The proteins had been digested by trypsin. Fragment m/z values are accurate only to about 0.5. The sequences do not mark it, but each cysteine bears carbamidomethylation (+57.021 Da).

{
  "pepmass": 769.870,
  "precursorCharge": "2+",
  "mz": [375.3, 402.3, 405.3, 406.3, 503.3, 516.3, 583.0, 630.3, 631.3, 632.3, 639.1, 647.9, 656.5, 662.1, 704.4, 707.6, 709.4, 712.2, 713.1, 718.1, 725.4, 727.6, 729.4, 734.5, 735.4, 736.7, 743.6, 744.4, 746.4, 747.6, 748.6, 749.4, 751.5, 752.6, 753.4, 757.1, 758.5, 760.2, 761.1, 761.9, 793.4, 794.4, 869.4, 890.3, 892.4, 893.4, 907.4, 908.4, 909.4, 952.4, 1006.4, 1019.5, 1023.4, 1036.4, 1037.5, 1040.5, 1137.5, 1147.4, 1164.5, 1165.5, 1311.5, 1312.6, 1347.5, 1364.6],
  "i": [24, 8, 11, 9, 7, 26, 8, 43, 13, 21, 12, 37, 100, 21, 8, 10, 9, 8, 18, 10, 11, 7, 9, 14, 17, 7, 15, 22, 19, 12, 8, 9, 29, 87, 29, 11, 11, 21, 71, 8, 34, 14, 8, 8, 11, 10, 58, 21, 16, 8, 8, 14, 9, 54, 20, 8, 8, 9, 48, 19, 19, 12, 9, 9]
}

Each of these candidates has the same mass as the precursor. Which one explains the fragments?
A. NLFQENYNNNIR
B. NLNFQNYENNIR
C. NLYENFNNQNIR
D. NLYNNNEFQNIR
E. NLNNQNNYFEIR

Answer: A
Per candidate, the matched b and y ions number 19 for A, 8 for B, 8 for C, 6 for D and 5 for E.

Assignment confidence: 99%
Peak annotations:
375.3 b(3)
402.3 y(3)
503.3 b(4)
516.3 y(4)
583.0 y(9)++
630.3 y(5)
631.3 y(5) isotope
632.3 b(5)
656.5 y(10)++
713.1 y(11)++
729.4 b(6)-NH3
746.4 b(6)
761.1 precursor-H2O++
793.4 y(6)
794.4 y(6) isotope
892.4 b(7)-NH3
907.4 y(7)
908.4 y(7) isotope
1006.4 b(8)-NH3
1023.4 b(8)
1036.4 y(8)
1037.5 y(8) isotope
1137.5 b(9)
1164.5 y(9)
1165.5 y(9) isotope
1311.5 y(10)
1312.6 y(10) isotope
1364.6 b(11)